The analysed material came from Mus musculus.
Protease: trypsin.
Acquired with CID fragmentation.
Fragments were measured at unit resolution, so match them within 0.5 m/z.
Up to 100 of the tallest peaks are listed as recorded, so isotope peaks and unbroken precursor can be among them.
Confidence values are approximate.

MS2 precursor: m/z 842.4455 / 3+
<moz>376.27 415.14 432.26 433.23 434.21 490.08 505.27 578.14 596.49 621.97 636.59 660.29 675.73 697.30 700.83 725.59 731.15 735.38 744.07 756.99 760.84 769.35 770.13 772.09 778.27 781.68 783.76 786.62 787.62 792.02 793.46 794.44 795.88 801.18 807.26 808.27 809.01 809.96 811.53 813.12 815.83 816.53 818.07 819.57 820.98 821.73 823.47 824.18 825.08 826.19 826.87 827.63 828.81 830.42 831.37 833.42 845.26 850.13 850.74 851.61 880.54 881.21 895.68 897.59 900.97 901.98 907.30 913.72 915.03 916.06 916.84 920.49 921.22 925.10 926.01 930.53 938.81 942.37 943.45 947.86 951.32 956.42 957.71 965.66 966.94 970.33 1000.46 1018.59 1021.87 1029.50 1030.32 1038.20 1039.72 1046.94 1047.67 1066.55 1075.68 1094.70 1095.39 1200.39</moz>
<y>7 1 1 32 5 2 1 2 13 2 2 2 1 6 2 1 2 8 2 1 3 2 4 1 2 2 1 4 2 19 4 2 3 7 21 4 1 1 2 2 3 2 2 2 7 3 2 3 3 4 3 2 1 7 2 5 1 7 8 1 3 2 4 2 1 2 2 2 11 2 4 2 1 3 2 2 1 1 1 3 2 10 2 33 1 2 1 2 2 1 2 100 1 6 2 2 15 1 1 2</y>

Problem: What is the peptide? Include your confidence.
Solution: [TMT6plex]-LYGETPFYAESLVETYGK[TMT6plex] [99%]

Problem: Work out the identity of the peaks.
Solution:
376.27: y(1)
433.23: y(2)
434.21: y(2) M+1
596.49: y(3)
697.30: y(4)
700.83: b(10)^2+
792.02: b(12)-18^2+
793.46: b(5)
794.44: b(5) M+1
850.74: b(13)^2+
915.03: b(14)^2+
956.42: b(15)-18^2+
965.66: b(15)^2+
1038.20: b(16)-18^2+ or y(7)
1046.94: b(16)^2+
1075.68: b(17)^2+

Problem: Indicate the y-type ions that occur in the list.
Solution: y1, y2, y3 and y4.

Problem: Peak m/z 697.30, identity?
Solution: m/z 697.30 is y(4): the last 4 residues (TYGK), charge 1+.